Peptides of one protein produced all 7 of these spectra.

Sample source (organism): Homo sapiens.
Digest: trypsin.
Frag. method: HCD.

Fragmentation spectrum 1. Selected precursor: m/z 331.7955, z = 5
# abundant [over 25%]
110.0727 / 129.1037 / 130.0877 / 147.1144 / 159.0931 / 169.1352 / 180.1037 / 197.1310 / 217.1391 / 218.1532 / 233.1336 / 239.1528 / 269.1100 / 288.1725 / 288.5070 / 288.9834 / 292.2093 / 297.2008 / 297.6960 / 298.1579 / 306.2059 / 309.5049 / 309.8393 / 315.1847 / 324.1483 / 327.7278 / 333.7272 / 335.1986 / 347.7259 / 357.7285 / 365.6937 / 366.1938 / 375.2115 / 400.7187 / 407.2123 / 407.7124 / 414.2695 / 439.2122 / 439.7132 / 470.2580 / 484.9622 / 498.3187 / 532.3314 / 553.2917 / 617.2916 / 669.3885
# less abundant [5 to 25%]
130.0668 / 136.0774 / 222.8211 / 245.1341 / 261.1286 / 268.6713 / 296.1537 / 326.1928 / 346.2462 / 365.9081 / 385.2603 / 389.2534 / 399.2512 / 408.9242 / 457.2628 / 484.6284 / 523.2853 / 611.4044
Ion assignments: 147.1144 = y1 | 218.1532 = y2 | 346.2462 = y3 | 532.3314 = y4 | 669.3885 = y5 | 335.1986 = y5²⁺ | 400.7187 = y6²⁺ | 457.2628 = y7²⁺ | 498.3187 = b4 | 611.4044 = b5 | 306.2059 = b5²⁺ | 375.2115 = b9³⁺ | 129.1037 = y1-H2O | 130.0877 = y1-NH3 | 239.1528 = b2-NH3 | 297.2008 = b5-H2O²⁺ | 297.6960 = b5-NH3²⁺ | 399.2512 = internal RNK | 523.2853 = internal HWKA | 110.0727 = imm H | 159.0931 = imm W
Ranked matches:
1. VRNKLMIMHWKAK - 0.99

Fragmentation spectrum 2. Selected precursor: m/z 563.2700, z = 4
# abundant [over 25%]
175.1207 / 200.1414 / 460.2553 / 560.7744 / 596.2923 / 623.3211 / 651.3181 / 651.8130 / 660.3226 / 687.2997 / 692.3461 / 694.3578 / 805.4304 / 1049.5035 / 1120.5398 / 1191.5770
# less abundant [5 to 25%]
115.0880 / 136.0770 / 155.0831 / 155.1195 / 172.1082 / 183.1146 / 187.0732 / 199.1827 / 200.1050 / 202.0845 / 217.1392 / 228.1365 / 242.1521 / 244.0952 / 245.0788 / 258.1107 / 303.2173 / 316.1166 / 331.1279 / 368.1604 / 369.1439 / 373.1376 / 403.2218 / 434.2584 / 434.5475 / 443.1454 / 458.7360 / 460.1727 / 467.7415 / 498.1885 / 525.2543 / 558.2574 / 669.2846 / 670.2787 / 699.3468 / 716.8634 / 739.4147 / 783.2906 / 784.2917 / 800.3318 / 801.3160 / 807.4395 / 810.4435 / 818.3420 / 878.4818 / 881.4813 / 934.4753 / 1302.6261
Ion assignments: 175.1207 = y1 | 303.2173 = y2 | 434.2584 = y3 | 692.3461 = y5 | 805.4304 = y6 | 403.2218 = y6²⁺ | 934.4753 = y7 | 467.7415 = y7²⁺ | 1049.5035 = y8 | 525.2543 = y8²⁺ | 1120.5398 = y9 | 560.7744 = y9²⁺ | 1191.5770 = y10 | 596.2923 = y10²⁺ | 660.3226 = y11²⁺ | 716.8634 = y12²⁺ | 228.1365 = b2 | 558.2574 = b5 | 687.2997 = b6 | 818.3420 = b7 | 458.7360 = y7-H2O²⁺ | 651.3181 = y11-H2O²⁺ | 651.8130 = y11-NH3²⁺ | 669.2846 = b6-H2O | 670.2787 = b6-NH3 | 800.3318 = b7-H2O | 801.3160 = b7-NH3 | 200.1414 = a2 | 172.1082 = internal QA-CO | 187.0732 = internal AD | 200.1050 = internal QA | 202.0845 = internal SN | 242.1521 = internal IQ | 244.0952 = internal NE | 245.0788 = internal DE | 258.1107 = internal AAD | 316.1166 = internal ADE | 331.1279 = internal SNE | 373.1376 = internal NEE | 460.1727 = internal SNEE
Ranked matches:
1. NLSNEEMIQAADELEEMKR - 0.99

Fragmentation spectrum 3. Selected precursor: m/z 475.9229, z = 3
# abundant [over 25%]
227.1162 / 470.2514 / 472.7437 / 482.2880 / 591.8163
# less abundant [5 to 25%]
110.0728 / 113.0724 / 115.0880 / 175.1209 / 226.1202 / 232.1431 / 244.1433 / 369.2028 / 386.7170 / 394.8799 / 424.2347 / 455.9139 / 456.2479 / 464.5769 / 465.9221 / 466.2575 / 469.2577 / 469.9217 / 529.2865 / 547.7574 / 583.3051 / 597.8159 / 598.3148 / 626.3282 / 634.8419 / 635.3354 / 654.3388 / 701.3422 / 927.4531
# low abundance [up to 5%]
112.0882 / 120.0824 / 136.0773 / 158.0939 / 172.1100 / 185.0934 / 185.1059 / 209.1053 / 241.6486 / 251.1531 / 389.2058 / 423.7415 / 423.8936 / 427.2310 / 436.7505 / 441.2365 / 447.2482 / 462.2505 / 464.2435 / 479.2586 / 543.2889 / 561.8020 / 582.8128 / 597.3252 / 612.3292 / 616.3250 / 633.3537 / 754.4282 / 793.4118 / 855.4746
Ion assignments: 175.1209 = y1 | 232.1431 = y2 | 369.2028 = y3 | 185.1059 = y3²⁺ | 482.2880 = y4 | 241.6486 = y4²⁺ | 654.3388 = y6 | 479.2586 = y8²⁺ | 543.2889 = y9²⁺ | 591.8163 = y10²⁺ | 394.8799 = y10³⁺ | 244.1433 = b2 | 469.2577 = b4 | 616.3250 = b5 | 386.7170 = b6²⁺ | 472.7437 = b8²⁺ | 529.2865 = b9²⁺ | 597.8159 = b10²⁺ | 626.3282 = b11²⁺ | 158.0939 = y1-NH3 | 793.4118 = y7-NH3 | 582.8128 = y10-H2O²⁺ | 583.3051 = y10-NH3²⁺ | 227.1162 = b2-NH3 | 598.3148 = b5-H2O | 927.4531 = b8-NH3 | 469.9217 = precursor-H2O³⁺ | 470.2514 = precursor-NH3³⁺ | 226.1202 = internal PQ | 251.1531 = internal IH | 701.3422 = internal PQFRGD | 110.0728 = imm H | 112.0882 = imm R-NH3 | 120.0824 = imm F
Ranked matches:
1. SRPQFRGDIHGR - 0.99

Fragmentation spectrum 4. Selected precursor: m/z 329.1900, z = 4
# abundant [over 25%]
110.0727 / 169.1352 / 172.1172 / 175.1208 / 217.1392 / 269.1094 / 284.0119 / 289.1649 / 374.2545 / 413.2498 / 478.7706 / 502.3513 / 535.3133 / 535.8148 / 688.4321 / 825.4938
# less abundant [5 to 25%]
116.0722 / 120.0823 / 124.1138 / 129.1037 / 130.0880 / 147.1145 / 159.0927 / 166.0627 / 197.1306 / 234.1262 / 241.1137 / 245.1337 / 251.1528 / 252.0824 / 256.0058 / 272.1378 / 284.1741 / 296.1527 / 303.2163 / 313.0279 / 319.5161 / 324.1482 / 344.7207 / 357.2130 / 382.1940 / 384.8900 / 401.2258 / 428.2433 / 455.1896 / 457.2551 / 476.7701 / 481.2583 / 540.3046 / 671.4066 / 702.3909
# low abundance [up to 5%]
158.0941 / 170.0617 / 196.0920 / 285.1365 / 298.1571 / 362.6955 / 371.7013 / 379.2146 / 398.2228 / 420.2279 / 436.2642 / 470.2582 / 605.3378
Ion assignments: 175.1208 = y1 | 303.2163 = y2 | 374.2545 = y3 | 502.3513 = y4 | 688.4321 = y5 | 344.7207 = y5²⁺ | 825.4938 = y6 | 413.2498 = y6²⁺ | 478.7706 = y7²⁺ | 319.5161 = y7³⁺ | 535.3133 = y8²⁺ | 357.2130 = y8³⁺ | 245.1337 = b2 | 158.0941 = y1-NH3 | 671.4066 = y5-NH3 | 470.2582 = y7-NH3²⁺ | 217.1392 = a2 | 241.1137 = internal MH-CO | 269.1094 = internal MH | 296.1527 = internal HW-CO | 324.1482 = internal HW | 382.1940 = internal IMH | 455.1896 = internal MHW | 110.0727 = imm H | 159.0927 = imm W | 535.8148 = y8²⁺ 13C
Ranked matches:
1. LMIMHWKAKR - 0.99

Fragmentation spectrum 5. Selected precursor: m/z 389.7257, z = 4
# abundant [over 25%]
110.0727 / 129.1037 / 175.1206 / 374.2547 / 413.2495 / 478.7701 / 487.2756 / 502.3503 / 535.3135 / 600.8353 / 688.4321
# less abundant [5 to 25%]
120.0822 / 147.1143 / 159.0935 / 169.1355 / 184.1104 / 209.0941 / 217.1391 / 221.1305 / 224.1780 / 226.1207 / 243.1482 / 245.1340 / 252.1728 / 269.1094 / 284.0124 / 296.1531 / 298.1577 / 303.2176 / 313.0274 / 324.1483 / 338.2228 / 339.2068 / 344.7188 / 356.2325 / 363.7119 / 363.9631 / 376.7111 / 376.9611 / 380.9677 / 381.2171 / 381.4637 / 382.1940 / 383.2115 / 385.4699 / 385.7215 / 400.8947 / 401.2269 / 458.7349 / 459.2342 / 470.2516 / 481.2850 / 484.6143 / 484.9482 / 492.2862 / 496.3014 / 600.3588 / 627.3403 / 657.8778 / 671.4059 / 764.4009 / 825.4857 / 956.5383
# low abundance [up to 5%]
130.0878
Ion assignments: 175.1206 = y1 | 303.2176 = y2 | 374.2547 = y3 | 502.3503 = y4 | 688.4321 = y5 | 344.7188 = y5²⁺ | 825.4857 = y6 | 413.2495 = y6²⁺ | 956.5383 = y7 | 478.7701 = y7²⁺ | 535.3135 = y8²⁺ | 600.8353 = y9²⁺ | 400.8947 = y9³⁺ | 481.2850 = y11³⁺ | 243.1482 = b2 | 356.2325 = b3 | 487.2756 = b4 | 600.3588 = b5 | 627.3403 = b10²⁺ | 671.4059 = y5-NH3 | 226.1207 = b2-NH3 | 338.2228 = b3-H2O | 339.2068 = b3-NH3 | 470.2516 = b4-NH3 | 385.4699 = precursor-NH3⁴⁺ | 217.1391 = internal LM-CO | 245.1340 = internal LM | 269.1094 = internal MH | 296.1531 = internal HW-CO | 324.1483 = internal HW | 382.1940 = internal IMH | 110.0727 = imm H | 159.0935 = imm W | 385.7215 = precursor-NH3⁴⁺ 13C | 401.2269 = y9³⁺ 13C
Ranked matches:
1. NKLMIMHWKAKR - 0.99

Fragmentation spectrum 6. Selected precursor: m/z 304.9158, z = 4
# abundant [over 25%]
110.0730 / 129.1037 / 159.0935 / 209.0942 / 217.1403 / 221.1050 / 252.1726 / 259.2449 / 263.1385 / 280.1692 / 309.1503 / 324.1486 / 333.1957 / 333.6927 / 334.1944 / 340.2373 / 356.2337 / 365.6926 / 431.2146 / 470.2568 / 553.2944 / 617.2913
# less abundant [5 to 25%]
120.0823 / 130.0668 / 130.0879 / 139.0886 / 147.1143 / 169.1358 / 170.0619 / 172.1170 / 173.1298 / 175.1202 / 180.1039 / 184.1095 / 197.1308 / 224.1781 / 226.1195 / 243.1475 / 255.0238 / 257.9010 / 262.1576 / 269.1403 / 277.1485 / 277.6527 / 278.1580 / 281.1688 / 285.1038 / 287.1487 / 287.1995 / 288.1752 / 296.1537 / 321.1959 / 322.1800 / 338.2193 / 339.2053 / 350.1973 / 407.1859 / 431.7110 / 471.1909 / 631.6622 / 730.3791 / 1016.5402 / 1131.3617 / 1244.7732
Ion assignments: 147.1143 = y1 | 333.1957 = y2 | 470.2568 = y3 | 617.2913 = y4 | 309.1503 = y4²⁺ | 730.3791 = y5 | 365.6926 = y5²⁺ | 431.2146 = y6²⁺ | 243.1475 = b2 | 356.2337 = b3 | 129.1037 = y1-H2O | 130.0879 = y1-NH3 | 553.2944 = y4-CH4SO | 277.1485 = y4-CH4SO²⁺ | 333.6927 = y5-CH4SO²⁺ | 226.1195 = b2-NH3 | 338.2193 = b3-H2O | 339.2053 = b3-NH3 | 110.0730 = imm H | 159.0935 = imm W
Ranked matches:
1. NKLMIM[Oxidation]HWK - 0.99

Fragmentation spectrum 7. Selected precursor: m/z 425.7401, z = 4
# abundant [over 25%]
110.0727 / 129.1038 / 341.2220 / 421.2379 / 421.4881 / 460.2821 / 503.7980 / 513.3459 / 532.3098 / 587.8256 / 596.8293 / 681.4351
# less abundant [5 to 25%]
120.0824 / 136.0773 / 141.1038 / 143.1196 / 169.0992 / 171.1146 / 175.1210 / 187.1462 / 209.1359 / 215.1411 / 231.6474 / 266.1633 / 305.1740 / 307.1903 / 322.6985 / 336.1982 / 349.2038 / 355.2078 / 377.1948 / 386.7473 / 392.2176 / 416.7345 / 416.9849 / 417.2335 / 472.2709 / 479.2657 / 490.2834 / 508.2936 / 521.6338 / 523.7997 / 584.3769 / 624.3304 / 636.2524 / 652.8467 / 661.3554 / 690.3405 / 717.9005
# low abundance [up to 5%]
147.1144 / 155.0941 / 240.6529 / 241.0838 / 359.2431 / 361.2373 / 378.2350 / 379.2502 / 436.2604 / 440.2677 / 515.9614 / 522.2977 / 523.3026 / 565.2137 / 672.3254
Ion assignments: 175.1210 = y1 | 359.2431 = y3 | 322.6985 = y5²⁺ | 386.7473 = y6²⁺ | 460.2821 = y7²⁺ | 307.1903 = y7³⁺ | 503.7980 = y8²⁺ | 336.1982 = y8³⁺ | 532.3098 = y9²⁺ | 355.2078 = y9³⁺ | 596.8293 = y10²⁺ | 661.3554 = y11²⁺ | 717.9005 = y12²⁺ | 521.6338 = y13³⁺ | 266.1633 = b2 | 379.2502 = b3 | 508.2936 = b4 | 378.2350 = y6-NH3²⁺ | 523.3026 = y9-H2O²⁺ | 523.7997 = y9-NH3²⁺ | 587.8256 = y10-H2O²⁺ | 652.8467 = y11-NH3²⁺ | 361.2373 = b3-H2O | 490.2834 = b4-H2O | 421.2379 = precursor-H2O⁴⁺ | 421.4881 = precursor-NH3⁴⁺ | 110.0727 = imm H | 120.0824 = imm F
Ranked matches:
1. HKLEEGSFKERLAR - 0.99

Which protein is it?
Transcription elongation factor A protein-like 1 (TCEAL1, Q15170).

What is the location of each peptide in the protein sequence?
HKLEEGSFKERLAR (95-108), SRPQFRGDIHGR (109-120), NLSNEEMIQAADELEEMKR (121-139), VRNKLMIMHWKAK (140-152), NKLMIMHWK (142-150), NKLMIMHWKAKR (142-153), LMIMHWKAKR (144-153).

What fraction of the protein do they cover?
59 of 159 residues; coverage 37%.